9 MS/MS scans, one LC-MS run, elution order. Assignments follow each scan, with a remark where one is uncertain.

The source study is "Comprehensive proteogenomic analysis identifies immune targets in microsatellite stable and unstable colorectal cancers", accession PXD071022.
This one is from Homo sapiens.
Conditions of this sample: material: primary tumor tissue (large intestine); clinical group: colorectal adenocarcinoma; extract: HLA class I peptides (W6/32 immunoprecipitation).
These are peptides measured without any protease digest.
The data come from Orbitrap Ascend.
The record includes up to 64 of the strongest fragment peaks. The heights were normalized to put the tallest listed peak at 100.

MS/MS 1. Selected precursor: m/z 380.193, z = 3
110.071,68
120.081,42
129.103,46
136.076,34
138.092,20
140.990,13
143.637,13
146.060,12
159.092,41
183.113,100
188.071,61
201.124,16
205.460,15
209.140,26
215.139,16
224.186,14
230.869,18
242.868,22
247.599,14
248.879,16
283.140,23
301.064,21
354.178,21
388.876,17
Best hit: no confident match

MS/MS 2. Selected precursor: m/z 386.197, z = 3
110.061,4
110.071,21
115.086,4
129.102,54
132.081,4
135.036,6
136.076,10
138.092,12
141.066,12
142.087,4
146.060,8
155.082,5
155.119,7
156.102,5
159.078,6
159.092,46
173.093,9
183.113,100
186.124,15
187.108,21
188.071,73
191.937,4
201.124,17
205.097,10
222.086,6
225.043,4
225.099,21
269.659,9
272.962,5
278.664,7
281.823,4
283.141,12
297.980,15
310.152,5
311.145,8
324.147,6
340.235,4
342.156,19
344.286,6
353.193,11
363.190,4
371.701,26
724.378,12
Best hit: no peptide assigned

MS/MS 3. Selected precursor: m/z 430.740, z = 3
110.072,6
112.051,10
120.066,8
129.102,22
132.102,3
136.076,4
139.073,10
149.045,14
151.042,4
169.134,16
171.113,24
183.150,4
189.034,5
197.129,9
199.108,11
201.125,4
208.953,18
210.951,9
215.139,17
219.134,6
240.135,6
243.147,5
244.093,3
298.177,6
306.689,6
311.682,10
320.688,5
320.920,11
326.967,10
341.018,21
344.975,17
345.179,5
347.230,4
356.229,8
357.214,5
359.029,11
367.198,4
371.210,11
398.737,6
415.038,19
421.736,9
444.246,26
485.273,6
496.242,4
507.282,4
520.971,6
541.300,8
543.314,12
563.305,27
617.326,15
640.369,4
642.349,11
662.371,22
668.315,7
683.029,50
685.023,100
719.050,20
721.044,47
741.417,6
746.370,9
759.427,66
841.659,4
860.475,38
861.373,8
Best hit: no peptide assigned

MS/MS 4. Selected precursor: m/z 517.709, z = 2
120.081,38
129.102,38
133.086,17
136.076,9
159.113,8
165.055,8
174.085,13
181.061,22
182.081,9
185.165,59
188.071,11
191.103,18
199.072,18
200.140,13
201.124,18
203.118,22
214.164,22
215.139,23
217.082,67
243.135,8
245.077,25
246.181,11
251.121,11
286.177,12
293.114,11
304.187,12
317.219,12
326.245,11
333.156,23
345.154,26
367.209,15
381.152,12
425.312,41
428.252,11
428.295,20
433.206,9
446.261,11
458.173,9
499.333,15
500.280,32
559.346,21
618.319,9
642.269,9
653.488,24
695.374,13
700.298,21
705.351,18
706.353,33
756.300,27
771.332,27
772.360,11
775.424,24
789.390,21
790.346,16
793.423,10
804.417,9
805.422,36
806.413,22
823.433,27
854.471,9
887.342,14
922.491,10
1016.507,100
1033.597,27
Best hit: no reliable match

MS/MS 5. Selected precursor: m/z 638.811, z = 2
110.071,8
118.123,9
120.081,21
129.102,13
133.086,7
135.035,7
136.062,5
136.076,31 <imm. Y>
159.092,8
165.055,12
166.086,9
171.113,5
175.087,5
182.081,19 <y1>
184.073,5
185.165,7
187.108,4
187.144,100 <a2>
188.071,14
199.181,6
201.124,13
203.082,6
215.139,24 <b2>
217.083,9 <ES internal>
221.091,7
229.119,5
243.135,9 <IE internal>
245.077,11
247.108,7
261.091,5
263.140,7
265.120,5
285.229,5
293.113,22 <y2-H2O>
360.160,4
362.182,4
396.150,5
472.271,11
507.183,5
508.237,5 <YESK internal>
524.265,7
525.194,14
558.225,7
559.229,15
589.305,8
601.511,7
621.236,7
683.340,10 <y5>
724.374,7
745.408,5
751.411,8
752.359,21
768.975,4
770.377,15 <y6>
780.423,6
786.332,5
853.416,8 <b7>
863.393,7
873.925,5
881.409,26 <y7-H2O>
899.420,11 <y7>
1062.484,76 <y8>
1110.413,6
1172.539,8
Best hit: TIYESKMIEY (0.99)

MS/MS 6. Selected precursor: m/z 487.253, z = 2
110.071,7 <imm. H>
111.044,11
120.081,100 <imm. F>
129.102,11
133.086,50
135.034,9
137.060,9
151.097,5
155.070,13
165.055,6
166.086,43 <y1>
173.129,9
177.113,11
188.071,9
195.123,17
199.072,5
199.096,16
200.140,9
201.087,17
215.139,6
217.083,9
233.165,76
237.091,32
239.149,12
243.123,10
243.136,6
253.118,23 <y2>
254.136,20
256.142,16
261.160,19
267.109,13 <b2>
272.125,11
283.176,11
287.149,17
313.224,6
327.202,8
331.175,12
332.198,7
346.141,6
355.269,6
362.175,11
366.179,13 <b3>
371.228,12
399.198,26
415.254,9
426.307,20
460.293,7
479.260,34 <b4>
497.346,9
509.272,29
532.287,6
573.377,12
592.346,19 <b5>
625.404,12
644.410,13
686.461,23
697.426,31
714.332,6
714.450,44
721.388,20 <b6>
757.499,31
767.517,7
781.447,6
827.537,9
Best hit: HEVILESF (0.95)
Probable second peptide in the scan: FLAKLIAQA/2 at m/z 487.81, with b2 at 261.160 | b3 at 332.198 | b4 at 460.293 | b5 at 573.377 | b6 at 686.461 | y7 at 714.450 | b7 at 757.499 | y8 at 827.537

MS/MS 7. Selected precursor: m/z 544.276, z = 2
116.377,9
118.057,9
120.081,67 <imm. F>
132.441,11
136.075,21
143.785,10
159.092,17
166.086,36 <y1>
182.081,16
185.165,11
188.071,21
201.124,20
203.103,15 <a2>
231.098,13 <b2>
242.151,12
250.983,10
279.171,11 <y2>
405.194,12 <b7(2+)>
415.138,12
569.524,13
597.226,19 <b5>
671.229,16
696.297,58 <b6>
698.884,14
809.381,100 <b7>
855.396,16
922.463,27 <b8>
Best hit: TENDHVLLF (0.95)

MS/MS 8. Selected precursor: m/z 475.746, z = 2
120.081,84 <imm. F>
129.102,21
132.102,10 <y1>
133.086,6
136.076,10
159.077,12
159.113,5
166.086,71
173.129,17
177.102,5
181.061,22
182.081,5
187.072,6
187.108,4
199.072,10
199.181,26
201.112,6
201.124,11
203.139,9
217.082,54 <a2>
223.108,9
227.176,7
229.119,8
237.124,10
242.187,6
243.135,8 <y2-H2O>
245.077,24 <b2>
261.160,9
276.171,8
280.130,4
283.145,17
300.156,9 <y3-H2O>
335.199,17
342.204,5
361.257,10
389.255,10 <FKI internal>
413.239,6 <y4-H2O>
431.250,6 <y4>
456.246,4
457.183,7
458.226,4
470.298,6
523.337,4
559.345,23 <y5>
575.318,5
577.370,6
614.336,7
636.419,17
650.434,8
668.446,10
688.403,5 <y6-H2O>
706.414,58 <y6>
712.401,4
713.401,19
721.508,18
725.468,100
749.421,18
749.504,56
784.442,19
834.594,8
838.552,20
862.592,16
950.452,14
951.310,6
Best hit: DEFKIGEL (0.85); alternatively another sequence or form (0.15)
Probable second peptide in the scan: LLGPRLVLA/2 at m/z 476.32, with y2 at 203.139 | b2 at 227.176 | b6 at 650.434 | y6 at 668.446 | y7 at 725.468 | b7 at 749.504 | y8 at 838.552 | b8 at 862.592

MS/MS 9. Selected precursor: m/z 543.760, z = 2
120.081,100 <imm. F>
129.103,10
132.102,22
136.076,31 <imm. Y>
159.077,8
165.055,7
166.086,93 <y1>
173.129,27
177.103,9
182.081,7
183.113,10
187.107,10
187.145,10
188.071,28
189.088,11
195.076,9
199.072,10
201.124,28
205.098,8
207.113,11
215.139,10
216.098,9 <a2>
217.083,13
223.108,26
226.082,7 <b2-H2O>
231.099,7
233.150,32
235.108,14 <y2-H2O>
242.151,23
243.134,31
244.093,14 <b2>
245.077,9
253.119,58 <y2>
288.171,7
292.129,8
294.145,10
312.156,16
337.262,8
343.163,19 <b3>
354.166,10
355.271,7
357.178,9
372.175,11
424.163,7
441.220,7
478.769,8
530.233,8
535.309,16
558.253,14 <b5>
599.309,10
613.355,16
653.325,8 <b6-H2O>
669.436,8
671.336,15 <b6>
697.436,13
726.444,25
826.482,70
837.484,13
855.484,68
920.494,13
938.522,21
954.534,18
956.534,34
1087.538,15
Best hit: NEVSQLYSF (0.98)